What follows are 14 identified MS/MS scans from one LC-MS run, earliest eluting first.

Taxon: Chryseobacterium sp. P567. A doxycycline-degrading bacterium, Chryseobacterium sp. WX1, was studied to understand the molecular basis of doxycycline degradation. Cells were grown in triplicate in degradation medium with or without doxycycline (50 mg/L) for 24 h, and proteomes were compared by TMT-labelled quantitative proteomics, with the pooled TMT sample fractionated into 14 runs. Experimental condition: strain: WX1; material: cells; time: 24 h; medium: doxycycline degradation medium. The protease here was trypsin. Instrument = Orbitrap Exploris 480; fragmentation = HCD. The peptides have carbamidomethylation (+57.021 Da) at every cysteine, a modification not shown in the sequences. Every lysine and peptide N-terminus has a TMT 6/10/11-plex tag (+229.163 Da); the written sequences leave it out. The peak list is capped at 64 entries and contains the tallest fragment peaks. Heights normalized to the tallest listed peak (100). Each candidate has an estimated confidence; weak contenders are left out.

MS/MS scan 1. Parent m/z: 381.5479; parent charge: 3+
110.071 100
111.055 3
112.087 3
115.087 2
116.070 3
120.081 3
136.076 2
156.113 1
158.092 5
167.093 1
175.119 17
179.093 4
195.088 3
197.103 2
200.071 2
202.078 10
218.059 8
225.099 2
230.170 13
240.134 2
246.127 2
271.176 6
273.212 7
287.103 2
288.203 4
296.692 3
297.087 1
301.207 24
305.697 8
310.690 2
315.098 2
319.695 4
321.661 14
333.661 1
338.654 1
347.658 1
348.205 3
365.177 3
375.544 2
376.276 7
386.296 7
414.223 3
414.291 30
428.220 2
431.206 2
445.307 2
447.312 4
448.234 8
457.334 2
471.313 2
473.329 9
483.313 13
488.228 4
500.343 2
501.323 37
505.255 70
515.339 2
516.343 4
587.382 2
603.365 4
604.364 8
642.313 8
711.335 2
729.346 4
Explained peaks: y_1 +R = 175.119 | y_2 +I = 288.203 | y_3 +C = 448.234 | y_4 +G = 505.255 | y_5 +H = 642.313 | y_5^2+ = 321.661 | y_6 +S = 729.346 | y_6^2+ = 365.177 | b_1 +A = 301.207 | b_2 +L = 414.291 | b_3 +S = 501.323 | b_4^2+ +H = 319.695 | b_5^2+ +G = 348.205 | b_6^2+ +C = 428.220 | y_1-NH3 = 158.092 | y_2-NH3 = 271.176 | y_3-NH3 = 431.206 | y_4-NH3 = 488.228 | y_6-H2O = 711.335 | b_3-H2O = 483.313 | b_4-H2O^2+ = 310.690 | a_1 = 273.212 | a_2 = 386.296 | a_3 = 473.329 | parent-H2O^3+ = 375.544 | internal HG-CO = 167.093 | internal HG = 195.088 | internal SH-CO = 197.103 | internal GC = 218.059 | internal SH = 225.099 | immonium H = 110.071 | immonium R-NH3 = 112.087 | intact tag = 230.170
Top candidate: ALSHGCIR
Estimated probability: 0.99
Other possibilities: -
Mods: only the fixed ones
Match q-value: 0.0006

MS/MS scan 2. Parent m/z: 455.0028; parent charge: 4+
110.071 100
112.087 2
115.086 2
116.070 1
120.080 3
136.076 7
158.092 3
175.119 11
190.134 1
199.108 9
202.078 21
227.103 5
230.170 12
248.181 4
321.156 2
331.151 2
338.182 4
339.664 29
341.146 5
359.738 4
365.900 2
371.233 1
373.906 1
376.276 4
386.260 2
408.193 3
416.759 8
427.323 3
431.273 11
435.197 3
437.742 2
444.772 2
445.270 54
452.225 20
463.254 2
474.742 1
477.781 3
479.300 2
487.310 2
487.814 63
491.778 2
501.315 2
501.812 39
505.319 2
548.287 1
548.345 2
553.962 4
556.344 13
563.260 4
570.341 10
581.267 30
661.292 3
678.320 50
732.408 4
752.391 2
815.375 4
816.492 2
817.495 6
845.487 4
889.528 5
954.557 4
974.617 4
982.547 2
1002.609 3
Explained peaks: y_1 +R = 175.119 | y_2 +Y = 338.182 | y_3 +N = 452.225 | y_4 +E = 581.267 | y_5 +P = 678.320 | y_5^2+ = 339.664 | y_6 +H = 815.375 | y_6^2+ = 408.193 | b_2^2+ +MK = 359.738 | b_3^2+ +N = 416.759 | b_4 +G = 889.528 | b_4^2+ = 445.270 | b_5 +I = 1002.609 | b_5^2+ = 501.812 | b_6^2+ +H = 570.341 | y_1-NH3 = 158.092 | y_2-NH3 = 321.156 | y_3-NH3 = 435.197 | y_4-H2O = 563.260 | y_5-NH3 = 661.292 | y_5-NH3^2+ = 331.151 | a_5 = 974.617 | internal PE-CO = 199.108 | internal PE = 227.103 | internal PEN = 341.146 | immonium H = 110.071 | immonium R-NH3 = 112.087 | immonium Y = 136.076 | intact tag = 230.170
Top candidate: MKNGIHPENYR
Estimated probability: 0.99
Other possibilities: -
Mods: only the fixed ones
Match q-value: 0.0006

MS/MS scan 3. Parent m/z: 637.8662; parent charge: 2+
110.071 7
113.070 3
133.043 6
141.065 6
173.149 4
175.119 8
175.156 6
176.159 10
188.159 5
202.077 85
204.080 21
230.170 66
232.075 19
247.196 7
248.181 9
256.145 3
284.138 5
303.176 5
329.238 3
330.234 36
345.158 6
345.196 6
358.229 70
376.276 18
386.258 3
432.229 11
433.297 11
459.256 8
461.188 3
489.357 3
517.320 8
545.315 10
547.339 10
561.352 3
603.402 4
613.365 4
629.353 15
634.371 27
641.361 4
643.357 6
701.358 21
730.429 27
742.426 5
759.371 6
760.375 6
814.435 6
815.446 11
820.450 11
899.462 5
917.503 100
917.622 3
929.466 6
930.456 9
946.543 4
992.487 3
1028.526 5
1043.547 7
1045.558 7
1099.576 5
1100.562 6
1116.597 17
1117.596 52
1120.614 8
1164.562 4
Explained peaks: y_1 +K = 376.276 | y_2 +G = 433.297 | y_3 +N = 547.339 | y_4 +S = 634.371 | y_5 +W = 820.450 | y_6 +P = 917.503 | y_6^2+ = 459.256 | b_1 +Q = 358.229 | b_3 +PW = 641.361 | b_6 +SNG = 899.462 | a_1 = 330.234 | a_3 = 613.365 | parent-NH3^2+ = 629.353 | intact tag = 230.170
Top candidate: QPWSNGK
Estimated probability: 0.99
Other possibilities: -
Mods: only the fixed ones
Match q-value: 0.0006

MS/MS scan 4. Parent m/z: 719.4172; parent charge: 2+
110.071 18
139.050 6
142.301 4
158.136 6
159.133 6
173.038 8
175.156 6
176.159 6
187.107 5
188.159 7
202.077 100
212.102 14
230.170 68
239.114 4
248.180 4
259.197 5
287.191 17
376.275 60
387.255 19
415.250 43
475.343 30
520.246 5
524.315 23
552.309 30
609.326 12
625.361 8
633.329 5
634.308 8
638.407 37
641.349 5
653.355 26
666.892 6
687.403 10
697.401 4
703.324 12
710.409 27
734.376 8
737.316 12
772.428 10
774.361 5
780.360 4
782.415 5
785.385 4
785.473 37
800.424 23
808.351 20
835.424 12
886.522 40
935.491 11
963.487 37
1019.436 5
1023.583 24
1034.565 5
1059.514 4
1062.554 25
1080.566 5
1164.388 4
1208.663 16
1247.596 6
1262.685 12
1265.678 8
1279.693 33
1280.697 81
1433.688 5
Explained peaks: y_1 +K = 376.275 | y_2 +V = 475.343 | y_3 +Y = 638.407 | y_4 +F = 785.473 | y_5 +T = 886.522 | y_6 +H = 1023.583 | b_1 +G = 287.191 | b_2 +Q = 415.250 | b_3 +H = 552.309 | b_4 +T = 653.355 | b_5 +F = 800.424 | b_6 +Y = 963.487 | b_7 +V = 1062.554 | b_5-H2O = 782.415 | a_1 = 259.197 | a_2 = 387.255 | a_3 = 524.315 | a_4 = 625.361 | a_5 = 772.428 | a_6 = 935.491 | a_7 = 1034.565 | parent-H2O^2+ = 710.409 | internal HT = 239.114 | immonium H = 110.071 | intact tag = 230.170
Top candidate: GQHTFYVK
Estimated probability: 0.99
Other possibilities: -
Mods: only the fixed ones
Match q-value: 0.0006

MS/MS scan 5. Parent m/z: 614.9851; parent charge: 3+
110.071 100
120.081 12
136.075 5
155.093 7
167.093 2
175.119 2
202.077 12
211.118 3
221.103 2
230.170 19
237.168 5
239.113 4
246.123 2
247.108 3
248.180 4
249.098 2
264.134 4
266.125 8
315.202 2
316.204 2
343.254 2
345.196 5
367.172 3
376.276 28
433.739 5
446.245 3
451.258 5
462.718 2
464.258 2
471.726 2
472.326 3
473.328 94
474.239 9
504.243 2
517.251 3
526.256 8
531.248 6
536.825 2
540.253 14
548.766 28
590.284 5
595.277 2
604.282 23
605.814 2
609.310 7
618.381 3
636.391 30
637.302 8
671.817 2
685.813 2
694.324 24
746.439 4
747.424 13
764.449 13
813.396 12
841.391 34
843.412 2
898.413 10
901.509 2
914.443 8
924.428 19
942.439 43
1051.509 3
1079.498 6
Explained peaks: y_1 +K = 376.276 | y_2 +P = 473.328 | y_2^2+ = 237.168 | y_3 +Y = 636.391 | y_4 +Q = 764.449 | y_5 +H = 901.509 | y_5^2+ = 451.258 | b_1 +D = 345.196 | b_2 +E = 474.239 | b_3 +Y = 637.302 | b_4 +G = 694.324 | b_5 +F = 841.391 | b_6 +T = 942.439 | b_7 +H = 1079.498 | b_7^2+ = 540.253 | b_8^2+ +Q = 604.282 | b_9^2+ +Y = 685.813 | y_3-H2O = 618.381 | y_4-H2O = 746.439 | y_4-NH3 = 747.424 | b_6-H2O = 924.428 | b_7-H2O^2+ = 531.248 | b_8-H2O^2+ = 595.277 | a_2 = 446.245 | a_5 = 813.396 | a_6 = 914.443 | a_7 = 1051.509 | parent-NH3^3+ = 609.310 | internal TH-CO = 211.118 | internal TH-H2O = 221.103 | internal TH = 239.113 | internal HQ = 266.125 | internal THQ = 367.172 | immonium H = 110.071 | immonium F = 120.081 | immonium Y = 136.075 | intact tag = 230.170
Top candidate: DEYGFTHQYPK
Estimated probability: 0.99
Other possibilities: -
Mods: only the fixed ones
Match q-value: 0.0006

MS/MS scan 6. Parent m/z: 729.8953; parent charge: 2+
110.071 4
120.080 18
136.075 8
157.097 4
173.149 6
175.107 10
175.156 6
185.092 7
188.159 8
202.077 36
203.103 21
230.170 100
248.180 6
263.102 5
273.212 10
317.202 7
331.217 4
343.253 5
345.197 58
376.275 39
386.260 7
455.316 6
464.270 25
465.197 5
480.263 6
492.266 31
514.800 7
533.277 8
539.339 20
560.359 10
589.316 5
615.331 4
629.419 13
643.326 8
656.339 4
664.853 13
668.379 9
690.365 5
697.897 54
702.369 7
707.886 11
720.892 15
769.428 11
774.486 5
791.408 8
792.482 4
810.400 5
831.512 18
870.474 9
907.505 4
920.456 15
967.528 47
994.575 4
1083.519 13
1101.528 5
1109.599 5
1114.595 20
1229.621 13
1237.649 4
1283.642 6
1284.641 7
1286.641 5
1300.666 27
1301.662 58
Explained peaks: y_1 +K = 376.275 | y_2 +Y = 539.339 | y_3 +E = 668.379 | y_4 +T = 769.428 | y_5 +T = 870.474 | y_6 +P = 967.528 | y_7 +F = 1114.595 | b_1 +D = 345.197 | b_2 +F = 492.266 | b_3 +P = 589.316 | b_4 +T = 690.365 | b_5 +T = 791.408 | b_6 +E = 920.456 | b_7 +Y = 1083.519 | a_1 = 317.202 | a_2 = 464.270 | parent-H2O^2+ = 720.892 | immonium F = 120.080 | immonium Y = 136.075 | intact tag = 230.170
Top candidate: DFPTTEYK
Estimated probability: 0.99
Other possibilities: -
Mods: only the fixed ones
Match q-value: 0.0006

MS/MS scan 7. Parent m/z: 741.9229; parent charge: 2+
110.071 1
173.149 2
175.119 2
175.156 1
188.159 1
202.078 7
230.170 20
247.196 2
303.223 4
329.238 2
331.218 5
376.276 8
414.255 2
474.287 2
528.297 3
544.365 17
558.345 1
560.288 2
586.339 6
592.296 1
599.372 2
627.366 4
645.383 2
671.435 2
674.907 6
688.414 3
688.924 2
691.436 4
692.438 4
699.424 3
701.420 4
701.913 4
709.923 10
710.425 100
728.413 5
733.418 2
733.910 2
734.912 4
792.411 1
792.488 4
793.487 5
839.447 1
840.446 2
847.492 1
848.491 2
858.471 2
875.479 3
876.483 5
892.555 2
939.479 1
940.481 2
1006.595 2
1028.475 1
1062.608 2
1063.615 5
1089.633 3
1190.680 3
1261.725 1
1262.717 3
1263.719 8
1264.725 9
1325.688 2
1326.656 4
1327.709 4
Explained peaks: y_1 +K = 376.276 | y_3 +PA = 544.365 | y_4 +F = 691.436 | y_5 +T = 792.488 | b_1 +T = 331.218 | b_3 +M[Oxidation]N = 592.296 | b_5 +VT = 792.411 | b_6 +F = 939.479 | b_2-CH4SO = 414.255 | b_3-CH4SO = 528.297 | b_4-CH4SO = 627.366 | b_5-CH4SO = 728.413 | b_6-CH4SO = 875.479 | a_1 = 303.223 | parent-CH4SO^2+ = 709.923 | intact tag = 230.170
Top candidate: TM[Oxidation]NVTFPAK
Estimated probability: 0.90
Other possibilities: -
Mods: oxidation on M2
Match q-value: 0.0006

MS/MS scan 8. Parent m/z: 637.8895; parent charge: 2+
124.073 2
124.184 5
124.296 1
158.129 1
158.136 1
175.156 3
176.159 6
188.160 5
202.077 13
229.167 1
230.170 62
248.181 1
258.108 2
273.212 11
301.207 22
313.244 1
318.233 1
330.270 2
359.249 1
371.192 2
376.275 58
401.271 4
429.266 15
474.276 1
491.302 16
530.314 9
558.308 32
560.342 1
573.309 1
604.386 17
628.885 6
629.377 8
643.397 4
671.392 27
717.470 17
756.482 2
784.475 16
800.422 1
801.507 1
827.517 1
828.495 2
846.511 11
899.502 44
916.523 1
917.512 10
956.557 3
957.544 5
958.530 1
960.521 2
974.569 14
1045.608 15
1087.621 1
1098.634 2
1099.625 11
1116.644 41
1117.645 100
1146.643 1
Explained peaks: y_1 +K = 376.275 | y_2 +D = 491.302 | y_3 +L = 604.386 | y_4 +L = 717.470 | y_5 +E = 846.511 | y_6 +Q = 974.569 | b_1 +A = 301.207 | b_2 +Q = 429.266 | b_3 +E = 558.308 | b_4 +L = 671.392 | b_5 +L = 784.475 | b_6 +D = 899.502 | y_1-NH3 = 359.249 | y_2-NH3 = 474.276 | y_5-H2O = 828.495 | y_6-H2O = 956.557 | y_6-NH3 = 957.544 | a_1 = 273.212 | a_2 = 401.271 | a_3 = 530.314 | a_4 = 643.397 | a_5 = 756.482 | parent-H2O^2+ = 628.885 | parent-NH3^2+ = 629.377 | internal QE = 258.108 | internal QEL = 371.192 | intact tag = 230.170
Top candidate: AQELLDK
Estimated probability: 0.99
Other possibilities: -
Mods: only the fixed ones
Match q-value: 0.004

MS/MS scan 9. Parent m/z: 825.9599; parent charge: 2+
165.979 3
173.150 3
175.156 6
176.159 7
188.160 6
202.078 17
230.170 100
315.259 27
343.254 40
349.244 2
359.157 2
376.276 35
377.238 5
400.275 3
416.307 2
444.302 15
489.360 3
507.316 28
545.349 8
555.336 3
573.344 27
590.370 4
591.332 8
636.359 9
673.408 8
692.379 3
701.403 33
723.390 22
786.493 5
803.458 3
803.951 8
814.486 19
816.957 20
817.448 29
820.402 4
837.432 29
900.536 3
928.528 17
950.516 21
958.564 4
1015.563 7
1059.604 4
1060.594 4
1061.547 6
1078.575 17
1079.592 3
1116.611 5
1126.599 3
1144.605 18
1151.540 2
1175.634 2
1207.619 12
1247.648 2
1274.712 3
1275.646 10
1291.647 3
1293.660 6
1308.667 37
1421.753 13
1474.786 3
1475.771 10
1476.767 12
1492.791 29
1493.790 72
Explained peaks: y_1 +K = 376.276 | y_2 +M = 507.316 | y_3 +E = 636.359 | y_4 +S = 723.390 | y_5 +N = 837.432 | y_6 +L = 950.516 | y_7 +Q = 1078.575 | y_8 +E = 1207.619 | y_9 +T = 1308.667 | b_1 +I = 343.254 | b_2 +T = 444.302 | b_3 +E = 573.344 | b_4 +Q = 701.403 | b_5 +L = 814.486 | b_6 +N = 928.528 | b_7 +S = 1015.563 | b_8 +E = 1144.605 | b_9 +M = 1275.646 | y_5-NH3 = 820.402 | y_7-NH3 = 1061.547 | y_9-NH3 = 1291.647 | b_3-H2O = 555.336 | b_8-H2O = 1126.599 | a_1 = 315.259 | a_2 = 416.307 | a_3 = 545.349 | a_4 = 673.408 | a_5 = 786.493 | a_6 = 900.536 | a_8 = 1116.611 | a_9 = 1247.648 | parent-H2O^2+ = 816.957 | parent-NH3^2+ = 817.448 | internal TEQ = 359.157 | intact tag = 230.170
Top candidate: ITEQLNSEMK
Estimated probability: 0.99
Other possibilities: -
Mods: only the fixed ones
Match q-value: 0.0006

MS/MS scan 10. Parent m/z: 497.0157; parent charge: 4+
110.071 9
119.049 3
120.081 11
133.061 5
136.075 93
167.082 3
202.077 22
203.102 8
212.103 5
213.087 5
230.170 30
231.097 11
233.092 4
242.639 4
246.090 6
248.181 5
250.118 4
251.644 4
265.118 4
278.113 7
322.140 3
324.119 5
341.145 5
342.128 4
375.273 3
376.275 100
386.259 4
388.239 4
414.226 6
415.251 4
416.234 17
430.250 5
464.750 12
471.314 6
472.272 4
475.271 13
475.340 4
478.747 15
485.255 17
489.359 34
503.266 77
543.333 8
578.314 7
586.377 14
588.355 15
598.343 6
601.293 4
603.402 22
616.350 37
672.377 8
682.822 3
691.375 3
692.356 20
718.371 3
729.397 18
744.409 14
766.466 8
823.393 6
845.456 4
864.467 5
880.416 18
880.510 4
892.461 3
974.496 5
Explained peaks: y_1 +K = 376.275 | y_2 +I = 489.359 | y_3 +N = 603.402 | y_4 +Y = 766.466 | y_5 +N = 880.510 | b_2 +GE = 416.234 | b_3 +S = 503.266 | b_4 +I = 616.350 | b_5 +Q = 744.409 | b_6 +T = 845.456 | b_7 +E = 974.496 | y_3-NH3 = 586.377 | b_3-H2O = 485.255 | b_4-H2O = 598.343 | a_2 = 388.239 | a_3 = 475.271 | a_4 = 588.355 | internal TE-CO = 203.102 | internal TE-H2O = 213.087 | internal TE = 231.097 | internal MN = 246.090 | internal NY-CO = 250.118 | internal NY = 278.113 | immonium Y = 136.075 | intact tag = 230.170
Top candidate: GESIQTEMNYNIK
Estimated probability: 0.99
Other possibilities: -
Mods: only the fixed ones
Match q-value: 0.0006

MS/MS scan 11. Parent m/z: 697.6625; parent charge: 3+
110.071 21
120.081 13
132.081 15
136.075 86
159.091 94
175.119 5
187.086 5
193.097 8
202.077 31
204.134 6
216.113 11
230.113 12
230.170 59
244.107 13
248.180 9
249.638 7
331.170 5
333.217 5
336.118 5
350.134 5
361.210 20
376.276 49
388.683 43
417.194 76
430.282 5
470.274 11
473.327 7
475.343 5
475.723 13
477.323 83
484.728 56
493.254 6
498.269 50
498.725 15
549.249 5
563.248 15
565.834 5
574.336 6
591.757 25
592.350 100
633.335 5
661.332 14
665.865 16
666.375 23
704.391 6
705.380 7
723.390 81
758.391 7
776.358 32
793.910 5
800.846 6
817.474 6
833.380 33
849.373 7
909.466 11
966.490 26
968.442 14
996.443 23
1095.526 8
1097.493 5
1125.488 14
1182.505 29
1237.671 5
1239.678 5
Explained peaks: y_1 +K = 376.276 | y_2 +T = 477.323 | y_3 +D = 592.350 | y_4 +M = 723.390 | y_5 +W = 909.466 | y_6 +G = 966.490 | y_7 +E = 1095.526 | b_1 +M = 361.210 | b_2 +H = 498.269 | b_2^2+ = 249.638 | b_3 +Y = 661.332 | b_3^2+ = 331.170 | b_4 +D = 776.358 | b_4^2+ = 388.683 | b_5 +G = 833.380 | b_5^2+ = 417.194 | b_6 +Y = 996.443 | b_6^2+ = 498.725 | b_7 +E = 1125.488 | b_7^2+ = 563.248 | b_8 +G = 1182.505 | b_8^2+ = 591.757 | y_3-H2O = 574.336 | y_4-H2O = 705.380 | a_1 = 333.217 | a_2 = 470.274 | a_3 = 633.335 | a_6 = 968.442 | a_7 = 1097.493 | internal GW-CO = 216.113 | internal GW = 244.107 | internal YDG = 336.118 | internal GYE = 350.134 | immonium H = 110.071 | immonium Y = 136.075 | immonium W = 159.091 | intact tag = 230.170
Top candidate: MHYDGYEGWMDTK
Estimated probability: 0.99
Other possibilities: -
Mods: only the fixed ones
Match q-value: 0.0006

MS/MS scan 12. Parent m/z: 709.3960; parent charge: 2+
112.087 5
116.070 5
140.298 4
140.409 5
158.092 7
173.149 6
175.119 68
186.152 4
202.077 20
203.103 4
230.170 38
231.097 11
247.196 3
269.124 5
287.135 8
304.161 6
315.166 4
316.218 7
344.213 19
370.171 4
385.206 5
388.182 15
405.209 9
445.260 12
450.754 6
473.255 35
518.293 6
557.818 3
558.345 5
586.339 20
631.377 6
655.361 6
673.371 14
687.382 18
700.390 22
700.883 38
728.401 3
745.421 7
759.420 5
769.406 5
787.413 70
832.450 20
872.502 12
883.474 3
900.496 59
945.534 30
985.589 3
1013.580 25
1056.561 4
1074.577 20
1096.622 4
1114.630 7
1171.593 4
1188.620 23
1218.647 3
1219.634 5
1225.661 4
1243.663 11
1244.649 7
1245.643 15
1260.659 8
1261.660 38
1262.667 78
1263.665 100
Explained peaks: y_1 +R = 175.119 | y_2 +E = 304.161 | y_3 +T = 405.209 | y_4 +I = 518.293 | y_5 +L = 631.377 | y_6 +N = 745.421 | y_7 +S = 832.450 | y_8 +L = 945.534 | y_9 +E = 1074.577 | b_1 +N = 344.213 | b_2 +E = 473.255 | b_3 +L = 586.339 | b_4 +S = 673.371 | b_5 +N = 787.413 | b_6 +L = 900.496 | b_7 +I = 1013.580 | b_8 +T = 1114.630 | b_9 +E = 1243.663 | y_1-NH3 = 158.092 | y_2-NH3 = 287.135 | y_3-NH3 = 388.182 | y_9-H2O = 1056.561 | b_4-H2O = 655.361 | b_5-H2O = 769.406 | b_6-NH3 = 883.474 | b_8-H2O = 1096.622 | b_9-H2O = 1225.661 | a_1 = 316.218 | a_2 = 445.260 | a_3 = 558.345 | a_5 = 759.420 | a_6 = 872.502 | a_7 = 985.589 | parent-H2O^2+ = 700.390 | parent-NH3^2+ = 700.883 | internal TE-CO = 203.103 | internal TE = 231.097 | internal LSN = 315.166 | immonium R-NH3 = 112.087 | intact tag = 230.170
Top candidate: NELSNLITER
Estimated probability: 0.99
Other possibilities: -
Mods: only the fixed ones
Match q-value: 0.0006

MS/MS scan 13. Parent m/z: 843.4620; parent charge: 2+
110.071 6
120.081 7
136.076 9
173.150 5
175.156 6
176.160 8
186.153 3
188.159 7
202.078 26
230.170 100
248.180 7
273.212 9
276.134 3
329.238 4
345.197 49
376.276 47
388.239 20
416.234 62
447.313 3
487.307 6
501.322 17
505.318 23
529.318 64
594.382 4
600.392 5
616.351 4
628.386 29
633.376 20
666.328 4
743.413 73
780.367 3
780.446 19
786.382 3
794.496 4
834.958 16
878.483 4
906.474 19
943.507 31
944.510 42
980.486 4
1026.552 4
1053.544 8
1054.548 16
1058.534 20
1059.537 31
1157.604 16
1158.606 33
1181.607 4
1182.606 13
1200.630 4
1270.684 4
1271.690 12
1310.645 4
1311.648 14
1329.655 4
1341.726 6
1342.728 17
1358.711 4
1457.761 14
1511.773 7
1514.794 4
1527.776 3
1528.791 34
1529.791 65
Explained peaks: y_1 +K = 376.276 | y_2 +E = 505.318 | y_3 +Q = 633.376 | y_4 +F = 780.446 | y_5 +Y = 943.507 | y_6 +D = 1058.534 | y_7 +V = 1157.604 | y_8 +I = 1270.684 | y_9 +A = 1341.726 | b_1 +D = 345.197 | b_2 +A = 416.234 | b_3 +I = 529.318 | b_4 +V = 628.386 | b_5 +D = 743.413 | b_6 +Y = 906.474 | b_7 +F = 1053.544 | b_8 +Q = 1181.607 | b_9 +E = 1310.645 | y_2-H2O = 487.307 | y_3-NH3 = 616.351 | a_2 = 388.239 | a_3 = 501.322 | a_4 = 600.392 | a_6 = 878.483 | internal FQ = 276.134 | immonium F = 120.081 | immonium Y = 136.076 | intact tag = 230.170
Top candidate: DAIVDYFQEK
Estimated probability: 0.99
Other possibilities: -
Mods: only the fixed ones
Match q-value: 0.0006

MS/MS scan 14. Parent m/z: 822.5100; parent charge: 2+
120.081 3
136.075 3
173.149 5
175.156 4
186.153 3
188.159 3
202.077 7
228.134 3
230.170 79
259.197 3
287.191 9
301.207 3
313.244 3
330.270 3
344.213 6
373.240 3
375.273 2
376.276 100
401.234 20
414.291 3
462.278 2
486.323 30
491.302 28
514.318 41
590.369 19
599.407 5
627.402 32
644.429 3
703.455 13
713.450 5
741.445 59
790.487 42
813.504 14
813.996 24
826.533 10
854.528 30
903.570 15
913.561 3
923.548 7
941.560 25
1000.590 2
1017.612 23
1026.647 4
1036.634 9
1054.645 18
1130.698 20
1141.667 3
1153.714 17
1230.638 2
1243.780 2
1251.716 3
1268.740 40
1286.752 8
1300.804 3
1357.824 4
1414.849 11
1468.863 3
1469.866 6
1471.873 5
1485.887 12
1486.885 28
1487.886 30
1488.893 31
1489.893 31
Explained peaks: y_1 +K = 376.276 | y_2 +D = 491.302 | y_3 +V = 590.369 | y_4 +L = 703.455 | y_5 +S = 790.487 | y_6 +I = 903.570 | y_7 +N = 1017.612 | y_8 +L = 1130.698 | y_9 +I = 1243.780 | y_10 +G = 1300.804 | y_11 +G = 1357.824 | b_1 +G = 287.191 | b_2 +G = 344.213 | b_3 +G = 401.234 | b_4 +I = 514.318 | b_5 +L = 627.402 | b_6 +N = 741.445 | b_7 +I = 854.528 | b_8 +S = 941.560 | b_9 +L = 1054.645 | b_10 +V = 1153.714 | b_11 +D = 1268.740 | y_7-NH3 = 1000.590 | b_8-H2O = 923.548 | b_9-H2O = 1036.634 | b_11-NH3 = 1251.716 | a_1 = 259.197 | a_3 = 373.240 | a_4 = 486.323 | a_5 = 599.407 | a_6 = 713.450 | a_7 = 826.533 | a_8 = 913.561 | a_9 = 1026.647 | parent-H2O^2+ = 813.504 | parent-NH3^2+ = 813.996 | internal LN = 228.134 | intact tag = 230.170
Top candidate: GGGILNISLVDK
Estimated probability: 0.99
Other possibilities: -
Mods: only the fixed ones
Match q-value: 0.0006